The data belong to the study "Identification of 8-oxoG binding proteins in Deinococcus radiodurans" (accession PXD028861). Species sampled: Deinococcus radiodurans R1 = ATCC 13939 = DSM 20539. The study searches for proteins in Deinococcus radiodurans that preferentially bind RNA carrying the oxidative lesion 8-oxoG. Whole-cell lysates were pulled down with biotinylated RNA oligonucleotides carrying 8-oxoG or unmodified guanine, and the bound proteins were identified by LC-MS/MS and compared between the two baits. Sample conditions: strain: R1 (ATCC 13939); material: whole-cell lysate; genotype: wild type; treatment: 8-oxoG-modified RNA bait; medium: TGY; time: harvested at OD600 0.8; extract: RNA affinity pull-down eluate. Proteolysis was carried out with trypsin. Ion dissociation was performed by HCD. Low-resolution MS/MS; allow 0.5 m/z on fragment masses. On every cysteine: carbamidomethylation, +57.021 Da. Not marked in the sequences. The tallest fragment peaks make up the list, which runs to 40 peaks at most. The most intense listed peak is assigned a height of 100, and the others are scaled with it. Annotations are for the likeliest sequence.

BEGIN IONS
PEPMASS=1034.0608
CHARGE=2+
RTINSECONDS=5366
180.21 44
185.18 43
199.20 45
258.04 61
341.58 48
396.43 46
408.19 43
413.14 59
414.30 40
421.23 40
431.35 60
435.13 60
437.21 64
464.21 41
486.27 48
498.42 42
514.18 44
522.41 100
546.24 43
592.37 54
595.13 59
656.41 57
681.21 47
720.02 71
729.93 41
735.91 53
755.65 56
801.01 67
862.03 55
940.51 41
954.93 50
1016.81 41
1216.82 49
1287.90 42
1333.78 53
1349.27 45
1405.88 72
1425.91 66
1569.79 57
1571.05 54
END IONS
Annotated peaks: 720.02 = y6 | 1569.79 = y14 | 1333.78 = y12 | 185.18 = a2 | 546.24 = y9^2 | 498.42 = b5
Ranked matches:
  LVTLAHVAGNEELMVLTEK (0.90)
Calculated monoisotopic mass: 2066.1082 Da
Share of listed intensity explained: 15%
Source protein: DNA gyrase subunit A (gyrA, Q9RT53)
Species: Deinococcus radiodurans
Measured neutral mass: 2066.107 Da